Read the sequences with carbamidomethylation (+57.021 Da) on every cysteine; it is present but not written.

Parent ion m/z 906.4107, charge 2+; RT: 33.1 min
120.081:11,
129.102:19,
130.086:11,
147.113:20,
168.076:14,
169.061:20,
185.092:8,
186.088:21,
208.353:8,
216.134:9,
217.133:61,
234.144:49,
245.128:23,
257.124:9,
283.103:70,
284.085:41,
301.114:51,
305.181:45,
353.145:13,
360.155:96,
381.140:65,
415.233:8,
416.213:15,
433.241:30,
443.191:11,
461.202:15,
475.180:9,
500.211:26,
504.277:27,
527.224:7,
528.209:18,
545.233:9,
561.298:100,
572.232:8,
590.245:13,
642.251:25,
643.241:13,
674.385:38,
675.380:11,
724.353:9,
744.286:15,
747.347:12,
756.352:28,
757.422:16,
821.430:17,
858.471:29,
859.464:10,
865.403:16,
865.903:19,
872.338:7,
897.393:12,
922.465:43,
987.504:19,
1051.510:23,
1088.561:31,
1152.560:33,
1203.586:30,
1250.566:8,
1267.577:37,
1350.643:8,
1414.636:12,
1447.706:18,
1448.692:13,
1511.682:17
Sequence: QGDPFDTETM(ox)IGAQASK, firm
Modifications: oxidation on M10
Theoretical neutral mass: 1810.8043 Da
Precursor error: +1.4 ppm
Matched intensity: 91%
Bonds covered: 15 of 16
Residues the ladder does not order: Q1-G2
Annotated peaks:
y1: 147.113
y2: 234.144
y3: 305.181
y4: 433.241
y5: 504.277
y6: 561.298
y7: 674.385
y8: 821.430
y9: 922.465
y10: 1051.510
y11: 1152.560
y12: 1267.577
y13: 1414.636
y14: 1511.682
y14++: 756.352
b2: 186.088
b3: 301.114
b5: 545.233
y1-H2O: 129.102
y1-NH3: 130.086
y2-H2O: 216.134
y4-H2O: 415.233
y4-NH3: 416.213
y8-CH4SO: 757.422
y9-CH4SO: 858.471
y10-CH4SO: 987.504
y11-CH4SO: 1088.561
y12-CH4SO: 1203.586
y12-NH3: 1250.566
y13-CH4SO: 1350.643
y14-CH4SO: 1447.706
y14-CH4SO++: 724.353
y14-H2O++: 747.347
b2-H2O: 168.076
b2-NH3: 169.061
b3-H2O: 283.103
b3-NH3: 284.085
b4-NH3: 381.140
b5-H2O: 527.224
b5-NH3: 528.209
b6-H2O: 642.251
b6-NH3: 643.241
b7-NH3: 744.286
b8-H2O: 872.338
p-H2O++: 897.393
int PF-CO: 217.133
int PF: 245.128
int GAQ: 257.124
int DPF: 360.155
int PFDT: 461.202
int DPFD: 475.180
int PFDTE: 590.245
F immonium: 120.081

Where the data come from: Enzymatic digestion was performed using trypsin. Data were collected with HCD fragmentation on Q Exactive.